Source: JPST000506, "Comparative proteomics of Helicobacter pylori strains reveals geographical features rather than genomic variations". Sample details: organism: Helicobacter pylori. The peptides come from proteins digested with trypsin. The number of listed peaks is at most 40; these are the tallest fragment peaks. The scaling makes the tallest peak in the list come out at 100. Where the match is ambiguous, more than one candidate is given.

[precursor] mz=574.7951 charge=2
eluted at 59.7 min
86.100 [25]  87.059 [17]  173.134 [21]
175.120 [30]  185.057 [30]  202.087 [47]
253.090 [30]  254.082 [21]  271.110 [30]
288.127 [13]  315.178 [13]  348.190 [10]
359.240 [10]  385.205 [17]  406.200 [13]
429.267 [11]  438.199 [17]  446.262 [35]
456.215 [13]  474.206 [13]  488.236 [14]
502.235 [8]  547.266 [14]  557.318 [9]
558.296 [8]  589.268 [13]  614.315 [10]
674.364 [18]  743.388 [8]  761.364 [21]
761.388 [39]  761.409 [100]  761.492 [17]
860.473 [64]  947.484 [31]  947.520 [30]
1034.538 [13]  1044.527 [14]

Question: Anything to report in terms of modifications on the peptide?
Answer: No.

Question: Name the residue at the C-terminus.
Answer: R (arginine).

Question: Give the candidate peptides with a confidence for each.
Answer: NSSVSVESAIR
Assignment confidence: 99%

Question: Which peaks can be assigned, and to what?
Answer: {"y1 +R": 175.120, "y3 +AI": 359.240, "y7": 761.409, "y8 +V": 860.473, "y9 +S": 947.520, "y10 +S": 1034.538, "y5-NH3": 558.296, "b2-NH3": 185.057}